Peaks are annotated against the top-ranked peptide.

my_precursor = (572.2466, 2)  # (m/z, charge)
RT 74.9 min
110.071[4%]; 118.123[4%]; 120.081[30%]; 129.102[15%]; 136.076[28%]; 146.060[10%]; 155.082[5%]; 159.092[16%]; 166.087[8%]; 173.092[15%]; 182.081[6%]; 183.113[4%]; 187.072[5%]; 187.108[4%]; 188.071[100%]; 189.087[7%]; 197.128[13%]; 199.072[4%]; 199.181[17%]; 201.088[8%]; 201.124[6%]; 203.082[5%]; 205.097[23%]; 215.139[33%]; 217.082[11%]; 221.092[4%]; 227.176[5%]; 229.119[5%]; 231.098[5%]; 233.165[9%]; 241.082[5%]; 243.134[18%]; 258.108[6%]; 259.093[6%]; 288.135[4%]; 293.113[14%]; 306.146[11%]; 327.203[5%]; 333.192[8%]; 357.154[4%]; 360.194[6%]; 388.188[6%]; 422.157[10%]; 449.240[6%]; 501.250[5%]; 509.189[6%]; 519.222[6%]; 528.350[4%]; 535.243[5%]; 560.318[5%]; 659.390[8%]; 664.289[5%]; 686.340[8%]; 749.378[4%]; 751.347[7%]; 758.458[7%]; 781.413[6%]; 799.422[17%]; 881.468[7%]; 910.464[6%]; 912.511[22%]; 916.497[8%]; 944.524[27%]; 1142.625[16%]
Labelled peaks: {"immonium Y": 136.08, "immonium W": 159.09, "y1": 205.10, "a2": 215.14, "b2": 243.13, "y2-H2O": 288.14, "y2": 306.15, "b3-H2O": 388.19, "int. YEE": 422.16, "int. YEES": 509.19, "b4": 535.24, "b5": 664.29}
Assignment: EIYEESSTW
How sure: very high
Molecular formula: C51H70N10O20
Theoretical neutral mass: 1142.4768 Da
Precursor mass error: +1.6 ppm
Matched intensity: 24%
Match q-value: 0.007
Source protein: Molybdopterin synthase catalytic subunit (MOCS2, O96007)
Residues: 168-176

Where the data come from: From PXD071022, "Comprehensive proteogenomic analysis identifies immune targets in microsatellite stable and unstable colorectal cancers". The sample material stems from Homo sapiens. Conditions of this sample: material: primary tumor tissue (large intestine); clinical group: colorectal adenocarcinoma; extract: HLA class I peptides (W6/32 immunoprecipitation). Take into account that no protease digestion was applied to these peptides. Acquisition instrument: Orbitrap Ascend.